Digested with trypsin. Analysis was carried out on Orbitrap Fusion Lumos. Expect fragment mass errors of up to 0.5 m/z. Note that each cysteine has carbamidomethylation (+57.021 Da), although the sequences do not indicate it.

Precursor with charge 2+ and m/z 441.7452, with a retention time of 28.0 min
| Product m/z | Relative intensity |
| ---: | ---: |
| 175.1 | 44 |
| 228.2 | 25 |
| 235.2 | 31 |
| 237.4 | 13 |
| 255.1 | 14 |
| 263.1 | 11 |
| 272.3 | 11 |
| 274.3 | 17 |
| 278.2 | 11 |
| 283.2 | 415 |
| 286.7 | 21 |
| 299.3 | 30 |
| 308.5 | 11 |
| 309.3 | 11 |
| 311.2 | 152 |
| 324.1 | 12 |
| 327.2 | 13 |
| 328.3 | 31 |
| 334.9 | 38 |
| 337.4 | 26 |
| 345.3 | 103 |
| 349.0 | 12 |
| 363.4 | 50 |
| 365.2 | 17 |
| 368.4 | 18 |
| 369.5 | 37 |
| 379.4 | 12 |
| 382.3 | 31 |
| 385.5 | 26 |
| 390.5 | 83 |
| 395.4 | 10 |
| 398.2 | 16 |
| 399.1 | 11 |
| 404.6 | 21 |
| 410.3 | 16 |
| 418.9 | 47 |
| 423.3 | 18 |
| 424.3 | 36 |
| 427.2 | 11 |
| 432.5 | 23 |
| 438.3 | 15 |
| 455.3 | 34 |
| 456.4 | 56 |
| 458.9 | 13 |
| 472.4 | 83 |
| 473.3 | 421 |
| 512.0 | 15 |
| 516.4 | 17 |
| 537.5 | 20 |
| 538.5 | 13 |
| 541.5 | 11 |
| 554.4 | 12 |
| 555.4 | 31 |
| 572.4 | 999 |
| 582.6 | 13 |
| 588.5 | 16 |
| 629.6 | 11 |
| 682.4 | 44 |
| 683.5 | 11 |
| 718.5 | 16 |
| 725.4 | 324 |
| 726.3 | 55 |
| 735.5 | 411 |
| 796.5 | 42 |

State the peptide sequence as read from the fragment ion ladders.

Precursor m/z 441.7452, charge 2+, neutral mass 881.476 Da.

y ladder, starting at 19.018 for water plus a proton, read from the C-terminus:
y1 175.1: +156.1 = R
y3 345.3: +170.2 = possibly A + V, or G + L/I
y4 473.3: +128.0 = K/Q
y5 572.4: +99.1 = V
y6 735.5: +163.1 = Y
The last y ion falls 147.0 short of MH+, which corresponds to F

Putting the steps together: FYV(K/Q)[gap 170.2]R. This is not a full sequence.

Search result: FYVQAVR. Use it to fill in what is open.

170.2 Da is AV, whose residues add up to 170.106.
Its calculated mass is 881.476 Da, and the precursor gives 881.476.

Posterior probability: 99%
Assigned peaks:
* 175.1 = y1+
* 283.2 = a2+
* 286.7 = y5++
* 311.2 = b2+
* 328.3 = y3-NH3+
* 345.3 = y3+
* 382.3 = a3+
* 455.3 = y4-H2O+
* 456.4 = y4-NH3+
* 473.3 = y4+
* 555.4 = y5-NH3+
* 572.4 = y5+
* 735.5 = y6+